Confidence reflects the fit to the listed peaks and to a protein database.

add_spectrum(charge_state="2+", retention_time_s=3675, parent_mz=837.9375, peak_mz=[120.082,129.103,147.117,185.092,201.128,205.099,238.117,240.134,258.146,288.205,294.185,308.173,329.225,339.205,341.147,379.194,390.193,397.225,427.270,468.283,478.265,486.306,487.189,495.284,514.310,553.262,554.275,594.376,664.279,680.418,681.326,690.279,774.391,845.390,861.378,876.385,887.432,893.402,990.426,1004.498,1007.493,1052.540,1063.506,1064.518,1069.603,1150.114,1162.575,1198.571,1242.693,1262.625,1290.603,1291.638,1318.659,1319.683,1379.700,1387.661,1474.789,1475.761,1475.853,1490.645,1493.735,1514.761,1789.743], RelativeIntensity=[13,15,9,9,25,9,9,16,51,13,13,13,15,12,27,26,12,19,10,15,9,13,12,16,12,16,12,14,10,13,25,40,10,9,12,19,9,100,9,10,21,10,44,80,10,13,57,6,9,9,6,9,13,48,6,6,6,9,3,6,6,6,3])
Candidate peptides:
#1 SLGVGVVGLPDQYADGK	0.99
Mass error: -1.2 ppm
Intensity explained: 39%
Cleavages seen: 8 of 16
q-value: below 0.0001
Fragment annotation:
129.10: y1-H2O
240.13: b3-H2O
258.15: b3
339.21: b4-H2O
341.15: int. PDQ
390.19: y4
495.28: b6-H2O
553.26: y5
681.33: y6
876.39: y8-NH3
893.40: y8
1063.51: y10
1162.58: y11
1318.66: y13

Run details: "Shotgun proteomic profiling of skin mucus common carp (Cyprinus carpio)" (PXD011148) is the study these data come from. The specimen is from Cyprinus carpio. The sample: material: skin mucus; treatment: Ichthyophthirius multifiliis exposure by cohabitation; time: 1 day post-exposure; group: exposed 1 day. enzyme=trypsin. Mass spectrometer used: TripleTOF 5600.